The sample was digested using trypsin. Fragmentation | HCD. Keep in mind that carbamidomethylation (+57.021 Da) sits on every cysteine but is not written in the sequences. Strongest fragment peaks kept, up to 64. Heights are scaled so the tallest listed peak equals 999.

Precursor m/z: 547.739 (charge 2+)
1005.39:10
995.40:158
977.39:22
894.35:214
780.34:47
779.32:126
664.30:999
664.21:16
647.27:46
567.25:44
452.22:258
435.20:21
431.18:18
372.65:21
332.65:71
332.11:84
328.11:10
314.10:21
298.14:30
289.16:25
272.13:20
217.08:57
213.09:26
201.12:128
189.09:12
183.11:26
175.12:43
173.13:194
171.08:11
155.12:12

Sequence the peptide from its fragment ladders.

The precursor at m/z 547.739 with charge 2+ has a neutral mass of 1093.463 Da.

The y series goes from the C-terminus, and its starting value is water plus a proton (19.018):
y1 175.12: +156.10 = R
y2 289.16: +114.04 = N
y3 452.22: +163.06 = Y
y4 567.25: +115.03 = D
y5 664.30: +97.05 = P
y6 779.32: +115.02 = D
y7 894.35: +115.03 = D
y8 995.40: +101.05 = T
Taking the last y ion from MH+ leaves 99.07 = V

Series: b; read from: N-terminus; start: a proton (1.007):
b2 201.12: +200.11 = possibly L/I + S, or T + V
b4 431.18: +230.06 = possibly D + D

The matched peptide reads VTDDPDYNR and has a calculated mass of 1093.468 Da.

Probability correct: 0.99
Matched peaks: a2 at 173.13, y1 at 175.12, b2-H2O at 183.11, internal-TD-CO at 189.09, b2 at 201.12, internal-DP at 213.09, internal-TD at 217.08, y2-NH3 at 272.13, y2 at 289.16, b3-H2O at 298.14, internal-TDD-H2O at 314.10, internal-DDP at 328.11, internal-TDD at 332.11, y5^2 at 332.65, b4 at 431.18, y3-NH3 at 435.20, y3 at 452.22, y4 at 567.25, y5-NH3 at 647.27, y5 at 664.30, y6 at 779.32, y7 at 894.35, y8-H2O at 977.39, y8 at 995.40